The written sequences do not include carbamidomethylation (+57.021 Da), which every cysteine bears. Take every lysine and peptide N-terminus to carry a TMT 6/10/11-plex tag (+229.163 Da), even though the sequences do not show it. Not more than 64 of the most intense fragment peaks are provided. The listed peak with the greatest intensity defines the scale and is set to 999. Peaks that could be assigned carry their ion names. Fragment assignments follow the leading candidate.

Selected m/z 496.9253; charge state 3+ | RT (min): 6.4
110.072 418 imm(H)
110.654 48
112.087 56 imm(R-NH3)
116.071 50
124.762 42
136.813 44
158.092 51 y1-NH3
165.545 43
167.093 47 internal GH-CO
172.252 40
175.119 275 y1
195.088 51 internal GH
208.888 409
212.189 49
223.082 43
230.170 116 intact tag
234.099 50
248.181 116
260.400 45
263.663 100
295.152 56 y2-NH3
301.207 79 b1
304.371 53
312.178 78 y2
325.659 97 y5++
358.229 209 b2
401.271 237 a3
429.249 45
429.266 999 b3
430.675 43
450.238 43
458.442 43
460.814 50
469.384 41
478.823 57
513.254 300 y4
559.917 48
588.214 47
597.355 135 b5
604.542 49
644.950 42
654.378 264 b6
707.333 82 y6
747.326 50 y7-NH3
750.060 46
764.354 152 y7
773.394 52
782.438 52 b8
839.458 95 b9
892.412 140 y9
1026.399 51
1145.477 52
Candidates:
- AGAPAGAGGHSNHR: very strong
Modified residues: only the fixed ones
Error: -0.3 ppm
Matched intensity: 69%
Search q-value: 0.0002
Protein match: E3 ubiquitin-protein ligase TRIM71 (TRIM71, Q2Q1W2)
Position in protein: 137-150
Protein's organism: Homo sapiens
Measured neutral mass: 1487.754 Da

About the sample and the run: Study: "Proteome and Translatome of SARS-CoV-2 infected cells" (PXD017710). The analysed material came from Homo sapiens. Sample details: run type: fraction series; material: cells; fraction: 6. Digestion protease: trypsin. Precursors were fragmented using HCD; instrument: Q Exactive HF.